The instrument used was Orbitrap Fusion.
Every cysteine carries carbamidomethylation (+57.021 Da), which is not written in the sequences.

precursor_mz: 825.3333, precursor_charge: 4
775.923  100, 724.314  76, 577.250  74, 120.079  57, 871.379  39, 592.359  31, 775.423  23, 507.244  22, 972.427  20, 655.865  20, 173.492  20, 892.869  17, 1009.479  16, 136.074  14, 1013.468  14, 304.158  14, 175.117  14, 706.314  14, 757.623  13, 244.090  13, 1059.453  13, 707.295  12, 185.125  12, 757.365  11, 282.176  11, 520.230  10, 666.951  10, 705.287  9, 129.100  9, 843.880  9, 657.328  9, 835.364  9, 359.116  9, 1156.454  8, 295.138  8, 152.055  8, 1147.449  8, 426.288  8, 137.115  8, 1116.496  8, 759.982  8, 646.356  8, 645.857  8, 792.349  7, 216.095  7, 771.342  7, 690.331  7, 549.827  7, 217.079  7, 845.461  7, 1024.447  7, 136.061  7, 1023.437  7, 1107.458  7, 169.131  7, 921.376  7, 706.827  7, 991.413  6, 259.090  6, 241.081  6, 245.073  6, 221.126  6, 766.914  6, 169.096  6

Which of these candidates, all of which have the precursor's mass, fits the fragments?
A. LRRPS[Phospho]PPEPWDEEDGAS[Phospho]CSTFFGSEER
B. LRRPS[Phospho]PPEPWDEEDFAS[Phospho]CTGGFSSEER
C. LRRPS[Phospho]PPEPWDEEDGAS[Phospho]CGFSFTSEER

Answer: A

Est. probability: 0.98
Labelled peaks: 120.08 imm. F, 175.12 y1, 217.08 int. SE, 241.08 int. EE-H2O, 244.09 int. DGA, 245.07 int. DE, 259.09 int. EE, 295.14 int. FF, 304.16 y2, 426.29 b3, 507.24 b8^2, 520.23 y4, 577.25 y5, 592.36 b5-H3PO4, 657.33 b11-H3PO4^2, 690.33 b5, 706.31 b11^2, 706.83 b11^2 iso1, 707.30 y6-NH3, 724.31 y6, 835.36 b13^2, 843.88 b14-H3PO4^2, 871.38 y7, 892.87 b14^2, 921.38 b15^2, 972.43 y8, 991.41 b17-H3PO4^2, 1013.47 b8, 1059.45 y9